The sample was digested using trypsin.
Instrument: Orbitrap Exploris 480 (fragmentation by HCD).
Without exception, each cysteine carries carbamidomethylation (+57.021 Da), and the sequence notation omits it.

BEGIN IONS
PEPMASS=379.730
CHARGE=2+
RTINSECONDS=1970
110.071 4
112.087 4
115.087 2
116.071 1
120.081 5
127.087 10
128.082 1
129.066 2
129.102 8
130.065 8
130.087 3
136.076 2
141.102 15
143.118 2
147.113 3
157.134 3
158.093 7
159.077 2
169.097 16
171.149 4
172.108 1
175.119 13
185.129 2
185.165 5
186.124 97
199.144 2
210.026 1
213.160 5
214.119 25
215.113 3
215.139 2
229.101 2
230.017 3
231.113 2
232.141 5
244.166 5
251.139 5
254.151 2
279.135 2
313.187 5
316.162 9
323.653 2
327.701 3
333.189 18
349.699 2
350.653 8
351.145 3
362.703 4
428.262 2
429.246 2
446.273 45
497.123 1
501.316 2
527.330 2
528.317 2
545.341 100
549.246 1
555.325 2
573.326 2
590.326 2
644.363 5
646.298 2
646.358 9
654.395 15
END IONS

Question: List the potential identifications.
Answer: NVVLTGR
Confidence: 99%
Alternative assignments: -

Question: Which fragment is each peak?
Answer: 112.09 [immonium R-NH3], 158.09 [y1-NH3+], 159.08 [internal-TG], 171.15 [internal-VV-CO], 175.12 [y1+], 185.17 [internal-VL-CO], 186.12 [a2+], 199.14 [internal-VV], 213.16 [internal-VL], 214.12 [b2+], 215.11 [y2-NH3+], 215.14 [internal-LT], 232.14 [y2+], 313.19 [b3+], 316.16 [y3-NH3+], 333.19 [y3+], 428.26 [y4-H2O+], 429.25 [y4-NH3+], 446.27 [y4+], 527.33 [y5-H2O+], 528.32 [y5-NH3+], 545.34 [y5+]

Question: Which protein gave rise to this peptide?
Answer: Nucleoside diphosphate kinase (HID58_033403, A0ABQ8BZ39, Brassica napus), residues 91 to 97 (not unique: other genes encoding it, 6).

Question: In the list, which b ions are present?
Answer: b2 and b3.

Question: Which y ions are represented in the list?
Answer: y1, y2, y3, y4 and y5.